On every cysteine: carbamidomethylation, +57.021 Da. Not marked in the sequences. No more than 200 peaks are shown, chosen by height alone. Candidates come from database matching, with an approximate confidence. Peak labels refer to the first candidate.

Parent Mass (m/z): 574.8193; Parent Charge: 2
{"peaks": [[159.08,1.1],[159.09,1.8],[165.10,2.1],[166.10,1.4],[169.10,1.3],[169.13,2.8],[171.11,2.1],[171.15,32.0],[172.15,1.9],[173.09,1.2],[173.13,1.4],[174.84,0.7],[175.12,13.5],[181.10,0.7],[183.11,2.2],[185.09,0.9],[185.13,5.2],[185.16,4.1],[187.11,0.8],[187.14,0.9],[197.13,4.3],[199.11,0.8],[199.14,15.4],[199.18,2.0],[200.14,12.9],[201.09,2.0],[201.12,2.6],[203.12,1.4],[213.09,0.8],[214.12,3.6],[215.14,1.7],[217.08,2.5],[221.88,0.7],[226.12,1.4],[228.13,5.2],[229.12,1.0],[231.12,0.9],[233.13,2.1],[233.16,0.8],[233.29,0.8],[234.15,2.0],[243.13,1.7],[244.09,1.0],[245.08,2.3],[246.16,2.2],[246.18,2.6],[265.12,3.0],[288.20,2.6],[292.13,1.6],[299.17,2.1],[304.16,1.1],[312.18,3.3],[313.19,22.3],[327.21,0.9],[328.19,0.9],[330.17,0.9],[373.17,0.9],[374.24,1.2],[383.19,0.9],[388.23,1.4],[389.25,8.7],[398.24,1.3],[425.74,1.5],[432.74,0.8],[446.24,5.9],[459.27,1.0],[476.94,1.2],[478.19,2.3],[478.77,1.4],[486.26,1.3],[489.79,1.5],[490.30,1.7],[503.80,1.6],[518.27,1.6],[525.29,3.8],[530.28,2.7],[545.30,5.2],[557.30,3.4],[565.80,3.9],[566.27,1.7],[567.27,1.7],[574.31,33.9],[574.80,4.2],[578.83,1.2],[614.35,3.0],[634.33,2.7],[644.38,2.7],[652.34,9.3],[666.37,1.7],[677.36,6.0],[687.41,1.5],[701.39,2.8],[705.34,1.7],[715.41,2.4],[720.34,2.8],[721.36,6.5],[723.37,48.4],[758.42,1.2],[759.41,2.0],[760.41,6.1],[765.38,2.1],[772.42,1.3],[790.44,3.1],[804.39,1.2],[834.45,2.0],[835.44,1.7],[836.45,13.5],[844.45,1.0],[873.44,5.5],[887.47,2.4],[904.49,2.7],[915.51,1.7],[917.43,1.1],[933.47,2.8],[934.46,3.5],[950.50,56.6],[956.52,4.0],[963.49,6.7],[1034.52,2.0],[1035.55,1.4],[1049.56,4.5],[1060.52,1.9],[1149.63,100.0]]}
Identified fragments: y8 = 950.50, y6 = 723.37, a2 = 171.15, b3 = 313.19, b2 = 199.14, y7 = 836.45, y5 = 652.34, y9 = 1049.56, y9 2+ = 525.29, y8-NH3 = 933.47, y2 = 246.18, int(AS(+27.99)YQ) = 478.19, int(NIA) = 299.17, a2 isotope = 172.15, int(VNIA) = 398.24, y3 = 374.24, int(VNI) = 327.21
First choice: VVNIAS(+27.99)YQVK
ID confidence: high, 90%
Competing matches: n/a
Mods: formylation on S6 | Elemental formula: C52H85N13O16 | Source protein: Small ribosomal subunit protein uS4 (rpsD, A0A0M3F0X6) | Protein's organism: Enterobacter cloacae | Order taken from the database: S6-Y7, V9-K10

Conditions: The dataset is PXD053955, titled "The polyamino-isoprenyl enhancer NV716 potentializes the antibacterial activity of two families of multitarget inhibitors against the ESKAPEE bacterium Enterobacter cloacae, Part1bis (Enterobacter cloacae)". The biological source of the sample is Enterobacter cloacae. Experimental condition: strain: ATCC 23355; material: cell lysate; extract: streptavidin enrichment of click-labelled proteins. The digesting enzyme was trypsin. Note that the instrument was Q Exactive Plus. Fragment peaks have been charge-reduced to 1+ wherever their charge could be determined.